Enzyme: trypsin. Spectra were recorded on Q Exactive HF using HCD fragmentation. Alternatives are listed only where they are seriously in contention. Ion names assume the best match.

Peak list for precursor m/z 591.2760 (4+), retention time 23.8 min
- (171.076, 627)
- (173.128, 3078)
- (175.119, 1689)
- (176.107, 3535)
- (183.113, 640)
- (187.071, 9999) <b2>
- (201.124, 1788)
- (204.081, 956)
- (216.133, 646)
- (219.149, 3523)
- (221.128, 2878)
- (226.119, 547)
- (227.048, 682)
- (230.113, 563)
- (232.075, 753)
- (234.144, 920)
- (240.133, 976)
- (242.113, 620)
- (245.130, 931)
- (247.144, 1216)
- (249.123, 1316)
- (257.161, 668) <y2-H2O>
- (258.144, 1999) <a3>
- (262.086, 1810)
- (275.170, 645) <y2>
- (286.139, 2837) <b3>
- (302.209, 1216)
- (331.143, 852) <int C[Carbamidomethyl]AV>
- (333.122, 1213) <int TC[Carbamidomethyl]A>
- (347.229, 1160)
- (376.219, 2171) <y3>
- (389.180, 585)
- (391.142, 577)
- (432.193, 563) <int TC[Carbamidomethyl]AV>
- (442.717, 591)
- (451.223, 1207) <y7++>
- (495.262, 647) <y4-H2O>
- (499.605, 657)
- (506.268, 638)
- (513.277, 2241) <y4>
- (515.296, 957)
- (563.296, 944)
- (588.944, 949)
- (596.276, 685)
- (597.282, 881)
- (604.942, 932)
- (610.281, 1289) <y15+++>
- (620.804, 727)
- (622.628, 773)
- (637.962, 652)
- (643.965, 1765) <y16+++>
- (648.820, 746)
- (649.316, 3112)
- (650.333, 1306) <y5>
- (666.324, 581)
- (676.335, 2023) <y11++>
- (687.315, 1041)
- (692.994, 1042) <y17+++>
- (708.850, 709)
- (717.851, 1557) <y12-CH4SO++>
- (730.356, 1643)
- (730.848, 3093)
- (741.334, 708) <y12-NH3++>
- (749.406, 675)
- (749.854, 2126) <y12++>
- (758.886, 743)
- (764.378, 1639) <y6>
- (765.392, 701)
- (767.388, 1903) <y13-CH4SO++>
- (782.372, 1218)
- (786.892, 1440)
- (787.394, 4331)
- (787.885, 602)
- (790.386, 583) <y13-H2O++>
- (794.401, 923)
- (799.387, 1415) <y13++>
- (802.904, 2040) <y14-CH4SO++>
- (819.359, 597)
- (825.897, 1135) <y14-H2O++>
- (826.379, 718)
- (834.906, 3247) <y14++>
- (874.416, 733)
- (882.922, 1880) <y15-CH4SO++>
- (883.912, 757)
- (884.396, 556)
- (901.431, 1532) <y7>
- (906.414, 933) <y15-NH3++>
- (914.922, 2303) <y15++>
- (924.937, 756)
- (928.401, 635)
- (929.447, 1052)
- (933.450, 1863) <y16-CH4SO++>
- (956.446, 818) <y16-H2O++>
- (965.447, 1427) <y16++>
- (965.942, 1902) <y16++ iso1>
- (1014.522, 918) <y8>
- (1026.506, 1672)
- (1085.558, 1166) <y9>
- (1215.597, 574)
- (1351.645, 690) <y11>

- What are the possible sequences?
  GEVFTC[Carbamidomethyl]AVM[Oxidation]HEALHNHHTQK - 0.99

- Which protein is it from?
  Ig-like domain-containing protein (A0A452RR23, Ursus americanus), residues 322 to 341 (other genes whose proteins hold it: 8).

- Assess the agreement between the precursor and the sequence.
  The computed m/z is 591.2758; the error is therefore +0.3 ppm.

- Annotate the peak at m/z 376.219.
  The ion at m/z 376.219 is y3, corresponding to the last 3 residues (TQK), charge 1+.

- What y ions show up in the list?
  y2, y3, y4, y5, y6, y7, y8, y9, y11, y12, y13, y14, y15, y16 and y17.